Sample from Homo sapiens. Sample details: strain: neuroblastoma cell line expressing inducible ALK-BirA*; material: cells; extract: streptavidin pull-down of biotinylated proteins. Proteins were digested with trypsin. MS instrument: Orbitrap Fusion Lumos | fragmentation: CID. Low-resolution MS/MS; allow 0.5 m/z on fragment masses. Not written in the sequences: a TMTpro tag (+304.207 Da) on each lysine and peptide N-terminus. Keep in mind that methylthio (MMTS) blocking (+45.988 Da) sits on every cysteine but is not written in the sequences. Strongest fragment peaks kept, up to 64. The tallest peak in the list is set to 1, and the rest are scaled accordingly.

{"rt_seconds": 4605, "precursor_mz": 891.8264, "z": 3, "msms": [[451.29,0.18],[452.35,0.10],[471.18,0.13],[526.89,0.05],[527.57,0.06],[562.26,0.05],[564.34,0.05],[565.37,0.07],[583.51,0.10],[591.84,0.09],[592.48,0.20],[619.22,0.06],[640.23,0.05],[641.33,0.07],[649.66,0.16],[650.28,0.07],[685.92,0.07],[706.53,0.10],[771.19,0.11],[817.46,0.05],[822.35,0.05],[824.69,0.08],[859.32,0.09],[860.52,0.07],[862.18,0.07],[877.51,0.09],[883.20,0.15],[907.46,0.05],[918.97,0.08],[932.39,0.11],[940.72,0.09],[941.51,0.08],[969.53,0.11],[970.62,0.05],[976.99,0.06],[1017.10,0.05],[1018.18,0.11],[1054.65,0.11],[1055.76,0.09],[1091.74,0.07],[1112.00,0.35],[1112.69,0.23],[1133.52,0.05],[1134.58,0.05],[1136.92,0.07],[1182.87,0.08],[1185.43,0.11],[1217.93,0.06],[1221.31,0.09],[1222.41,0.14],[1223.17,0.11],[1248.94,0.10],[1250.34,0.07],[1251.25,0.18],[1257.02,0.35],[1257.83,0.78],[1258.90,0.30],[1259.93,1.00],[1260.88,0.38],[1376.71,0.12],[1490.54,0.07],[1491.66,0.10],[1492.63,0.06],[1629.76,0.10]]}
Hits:
1. FLQEFYQ(deam)DDELGKK	0.60
2. FLQ(deam)EFYQDDELGKK	0.25
Positional isomers that this scan does not fully resolve.
Annotated peaks for the leading candidate: 451.29 -> y1 | 527.57 -> y4(2+) | 565.37 -> b2 | 591.84 -> y5(2+) | 649.66 -> y6(2+) | 822.35 -> b4 | 940.72 -> y3 | 969.53 -> b5 | 970.62 -> b5 13C | 1112.00 -> b13(2+) or y13(2+) | 1182.87 -> y5 | 1376.71 -> b8 | 1491.66 -> b9 | 1492.63 -> b9 13C